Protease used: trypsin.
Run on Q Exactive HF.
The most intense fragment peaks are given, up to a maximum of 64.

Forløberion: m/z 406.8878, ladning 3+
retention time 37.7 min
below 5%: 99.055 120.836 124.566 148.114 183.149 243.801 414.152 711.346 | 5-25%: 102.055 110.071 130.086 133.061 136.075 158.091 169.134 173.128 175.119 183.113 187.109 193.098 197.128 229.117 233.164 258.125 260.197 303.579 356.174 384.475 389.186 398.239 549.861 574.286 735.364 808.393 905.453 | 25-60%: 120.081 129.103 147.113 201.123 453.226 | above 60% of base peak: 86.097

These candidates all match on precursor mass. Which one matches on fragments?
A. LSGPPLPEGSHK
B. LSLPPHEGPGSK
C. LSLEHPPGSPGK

Option B. Number of matched b and y ions: 2 for A, 8 for B and 4 for C.

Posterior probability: 0.99
Annotated peaks:
y1	147.113
y6	574.286
y7	711.346
y7²⁺	356.174
y8	808.393
y9	905.453
y9²⁺	453.226
b2	201.123
y1-H2O	129.103
y1-NH3	130.086
b2-H2O	183.113
a2	173.128
imm L/I	86.097
imm E	102.055
imm H	110.071
y1+i	148.114